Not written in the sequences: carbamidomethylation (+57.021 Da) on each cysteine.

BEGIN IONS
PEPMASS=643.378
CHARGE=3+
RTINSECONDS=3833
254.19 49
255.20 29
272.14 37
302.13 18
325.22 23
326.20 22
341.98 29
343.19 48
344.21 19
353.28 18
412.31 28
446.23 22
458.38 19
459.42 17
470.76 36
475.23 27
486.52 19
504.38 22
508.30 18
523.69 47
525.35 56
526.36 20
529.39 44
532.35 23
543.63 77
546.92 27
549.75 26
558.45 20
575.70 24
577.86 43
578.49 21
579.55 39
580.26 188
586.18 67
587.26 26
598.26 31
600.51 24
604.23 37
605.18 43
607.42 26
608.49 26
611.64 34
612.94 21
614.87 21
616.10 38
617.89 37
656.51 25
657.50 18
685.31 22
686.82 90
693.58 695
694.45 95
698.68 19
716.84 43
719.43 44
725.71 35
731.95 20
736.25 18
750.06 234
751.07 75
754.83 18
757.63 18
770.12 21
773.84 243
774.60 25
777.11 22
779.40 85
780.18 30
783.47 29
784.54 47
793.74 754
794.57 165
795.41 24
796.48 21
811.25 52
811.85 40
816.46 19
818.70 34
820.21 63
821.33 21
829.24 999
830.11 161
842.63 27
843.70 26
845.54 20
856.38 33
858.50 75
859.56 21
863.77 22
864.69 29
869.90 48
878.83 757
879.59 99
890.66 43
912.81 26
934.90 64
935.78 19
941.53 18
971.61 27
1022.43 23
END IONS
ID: ATVASLLDADITAGAVALKK (confidence 99%)
Calculated mass: 1927.0990 Da
Matched intensity: 49%
Bond coverage: 9 of 19
Neutral mass: 1927.112 Da
Order taken from the database: A1-T2, D8-A9, D10-A13, G14-A15, V16-K20
Assigned peaks:
558.45	y5
656.51	b7
686.82	y7
693.58	y14 2+
750.06	y15 2+
793.74	y16 2+
829.24	y17 2+
842.63	b9
878.83	y18 2+

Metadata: Derived from Euglena gracilis. Experimental condition: strain: Z1; medium: Hutner's medium; material: flagellar fraction. Enzyme: trypsin. Spectra were acquired by CID fragmentation; the instrument was LTQ Orbitrap Velos. Low-resolution MS/MS; allow 0.5 m/z on fragment masses.